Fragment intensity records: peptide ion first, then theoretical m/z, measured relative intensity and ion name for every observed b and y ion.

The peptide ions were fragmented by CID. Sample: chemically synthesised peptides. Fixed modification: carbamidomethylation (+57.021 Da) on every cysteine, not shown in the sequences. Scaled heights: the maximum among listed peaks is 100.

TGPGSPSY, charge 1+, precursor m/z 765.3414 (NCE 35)
269.113	3	y2
366.166	46	y3
400.183	22	b5
453.198	7	y4
497.235	2	b6
584.267	23	b7
607.272	100	y6
664.294	4	y7

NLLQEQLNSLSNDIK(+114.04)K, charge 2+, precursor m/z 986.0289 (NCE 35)
341.218	16	b3
389.251	22	y2
469.277	7	b4
502.335	23	y3
509.780	2	y8²⁺
598.320	18	b5
617.362	20	y4
687.373	1	y11²⁺
726.378	20	b6
731.405	28	y5
751.894	6	y12²⁺
815.923	17	y13²⁺
818.437	99	y6
839.462	35	b7
872.465	68	y14²⁺
912.976	13	b15²⁺
929.007	55	y15²⁺
931.521	35	y7
953.505	16	b8
1018.553	63	y8
1040.537	13	b9
1132.596	100	y9
1153.621	18	b10
1240.653	8	b11
1245.680	58	y10
1354.696	6	b12
1373.738	36	y11
1469.723	10	b13
1502.781	39	y12
1582.807	7	b14
1630.839	17	y13
1743.924	3	y14
1824.945	7	b15

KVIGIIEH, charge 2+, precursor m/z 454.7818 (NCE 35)
156.077	25	y1
228.171	11	b2
285.119	9	y2
341.255	12	b3
390.734	1	y7²⁺
398.276	44	b4
511.360	28	b5
568.309	39	y5
624.444	10	b6
681.393	100	y6
753.487	35	b7
780.461	58	y7